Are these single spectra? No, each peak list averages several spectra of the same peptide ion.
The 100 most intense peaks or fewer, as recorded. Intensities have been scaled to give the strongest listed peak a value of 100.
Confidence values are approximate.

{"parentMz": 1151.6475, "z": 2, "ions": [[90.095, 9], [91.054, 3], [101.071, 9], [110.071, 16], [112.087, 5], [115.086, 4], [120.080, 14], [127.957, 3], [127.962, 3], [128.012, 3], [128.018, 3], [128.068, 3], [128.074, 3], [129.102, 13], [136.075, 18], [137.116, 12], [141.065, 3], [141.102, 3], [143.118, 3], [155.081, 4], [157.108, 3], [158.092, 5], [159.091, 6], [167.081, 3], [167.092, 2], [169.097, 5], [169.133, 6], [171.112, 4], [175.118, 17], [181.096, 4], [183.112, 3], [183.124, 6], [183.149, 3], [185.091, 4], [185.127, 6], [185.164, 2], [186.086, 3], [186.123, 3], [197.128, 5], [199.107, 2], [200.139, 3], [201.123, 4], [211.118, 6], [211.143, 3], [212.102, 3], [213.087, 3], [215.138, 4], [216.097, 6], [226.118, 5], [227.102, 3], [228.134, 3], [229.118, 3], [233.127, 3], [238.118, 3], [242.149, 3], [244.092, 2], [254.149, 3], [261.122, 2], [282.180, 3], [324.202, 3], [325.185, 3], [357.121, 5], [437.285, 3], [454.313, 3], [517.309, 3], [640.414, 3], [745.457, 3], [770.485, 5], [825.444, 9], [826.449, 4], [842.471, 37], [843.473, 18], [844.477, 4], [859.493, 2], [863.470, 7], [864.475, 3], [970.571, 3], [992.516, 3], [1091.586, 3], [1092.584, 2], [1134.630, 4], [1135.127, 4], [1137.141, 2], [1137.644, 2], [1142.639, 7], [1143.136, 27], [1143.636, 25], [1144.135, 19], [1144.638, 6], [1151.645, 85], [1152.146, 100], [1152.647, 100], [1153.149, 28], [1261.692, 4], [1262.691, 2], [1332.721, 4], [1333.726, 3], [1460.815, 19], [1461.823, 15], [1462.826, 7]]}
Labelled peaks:
  175.12 y1+
  517.31 y5+
  863.47 y8+
  992.52 y9+
  1091.59 y10+
  1261.69 y12+
  1332.72 y13+
  1460.82 y14+
  454.31 b4+
  640.41 b6+
  842.47 b8+
  970.57 b9+
  157.11 y1-H2O+
  158.09 y1-NH3+
  211.12 b2-NH3+
  324.20 b3-NH3+
  437.29 b4-NH3+
  825.44 b8-NH3+
  1142.64 p-H2O++
  1143.14 p-NH3++
  1151.65 p++
  242.15 internal-AGI
  101.07 immonium Q
  112.09 immonium R-NH3
  120.08 immonium F
  826.45 b8-NH3+ 13C
  843.47 b8+ 13C
  844.48 b8+ 13C2
  864.48 y8+ 13C
  1092.58 y10+ 13C
  1143.64 p-NH3++ 13C
  1144.14 p-NH3++ 13C2
  1144.64 p-NH3++ 13C3
  1152.15 p++ 13C
  1152.65 p++ 13C2
  1153.15 p++ 13C3
  1262.69 y12+ 13C
  1333.73 y13+ 13C
  1461.82 y14+ 13C
  1462.83 y14+ 13C2
Plausible peptides:
1. RALLSVSDKAGIVEFAQALSAR	confident
Elemental formula: C101H172N30O31
Intensity explained: 70%
Bonds covered: 10 of 21
Protein match: Bifunctional purine biosynthesis protein PurH (purH, P15639)
Residues whose order the peaks leave open: R1-L4, S5-V6, S7-D8, G11-I12, F15-Q17, A18-A21

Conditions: Sample source (organism): Escherichia coli. Precursor fragmentation: HCD.